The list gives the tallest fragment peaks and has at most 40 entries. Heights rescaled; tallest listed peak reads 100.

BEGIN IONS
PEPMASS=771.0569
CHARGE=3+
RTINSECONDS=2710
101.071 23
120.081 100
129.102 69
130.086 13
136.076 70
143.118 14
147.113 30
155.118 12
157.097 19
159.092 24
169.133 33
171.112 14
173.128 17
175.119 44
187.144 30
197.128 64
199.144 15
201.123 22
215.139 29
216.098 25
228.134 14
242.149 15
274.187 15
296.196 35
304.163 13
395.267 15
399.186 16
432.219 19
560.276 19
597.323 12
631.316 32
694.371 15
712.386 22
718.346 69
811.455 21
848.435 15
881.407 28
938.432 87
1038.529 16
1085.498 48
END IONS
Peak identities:
y1	175.119
y2	304.163
y3	432.219
y4	560.276
y5	631.316
y6	718.346
y7	881.407
y8	938.432
y9	1085.498
b2	215.139
b7	712.386
b8	811.455
b2-H2O	197.128
b4-H2O	399.186
b7-H2O	694.371
a2	187.144
internal VT-CO	173.128
internal VV	199.144
internal VT	201.123
internal SQ	216.098
internal PVV	296.196
internal PVVV	395.267
imm. Q	101.071
imm. F	120.081
imm. Y	136.076
Top candidate: LTDSPVVVVTSQFGYSAQQER
Assignment confidence: firm
Modifications: none | Calculated monoisotopic mass: 2310.1492 Da | Precursor error: -0.1 ppm | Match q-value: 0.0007 | Measured neutral mass: 2310.149 Da | Stretches of unproven order: L1-T2, D3-V7, V9-Q12

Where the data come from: Taxonomy: Prorocentrum donghaiense. Sample details: material: cells (field phytoplankton); setting: coastal sea, dinoflagellate bloom area; extract: tryptic peptides, high-pH reversed-phase fraction. For digestion, trypsin was used. MS instrument: Q Exactive HF | fragmentation: HCD.